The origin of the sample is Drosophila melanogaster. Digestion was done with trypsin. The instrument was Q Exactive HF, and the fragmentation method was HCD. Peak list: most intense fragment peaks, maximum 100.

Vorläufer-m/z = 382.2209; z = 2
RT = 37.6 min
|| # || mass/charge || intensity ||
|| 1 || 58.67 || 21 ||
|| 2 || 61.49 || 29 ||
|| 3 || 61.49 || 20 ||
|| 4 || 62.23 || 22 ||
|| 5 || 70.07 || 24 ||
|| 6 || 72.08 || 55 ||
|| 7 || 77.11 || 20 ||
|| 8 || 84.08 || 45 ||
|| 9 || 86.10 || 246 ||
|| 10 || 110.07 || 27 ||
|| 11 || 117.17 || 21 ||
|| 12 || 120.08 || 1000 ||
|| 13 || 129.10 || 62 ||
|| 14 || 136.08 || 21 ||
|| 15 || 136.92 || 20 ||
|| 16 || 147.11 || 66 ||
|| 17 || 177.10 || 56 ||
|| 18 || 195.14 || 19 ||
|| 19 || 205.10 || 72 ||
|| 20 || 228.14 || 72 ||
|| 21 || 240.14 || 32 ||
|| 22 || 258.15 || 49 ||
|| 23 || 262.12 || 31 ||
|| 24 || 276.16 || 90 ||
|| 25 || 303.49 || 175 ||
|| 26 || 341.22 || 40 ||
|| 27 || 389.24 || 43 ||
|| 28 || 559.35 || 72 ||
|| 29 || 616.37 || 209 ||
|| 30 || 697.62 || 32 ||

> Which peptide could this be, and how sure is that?
FGGLLEK
Confidence: 99%

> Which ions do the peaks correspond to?
  84.08 K-NH3 immonium
  86.10 L/I immonium
  120.08 F immonium
  129.10 y(1)-H2O
  147.11 y(1)
  177.10 a(2)
  205.10 b(2)
  228.14 GGL internal
  258.15 y(2)-H2O
  262.12 b(3)
  276.16 y(2)
  341.22 GGLL internal
  389.24 y(3)
  559.35 y(5)
  616.37 y(6)

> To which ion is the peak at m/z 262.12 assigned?
Peak m/z 262.12 -> b(3): the first 3 residues (FGG), charge 1+.

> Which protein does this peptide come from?
Lissencephaly-1 homolog (Lis-1, Q7KNS3), residues 47 to 53.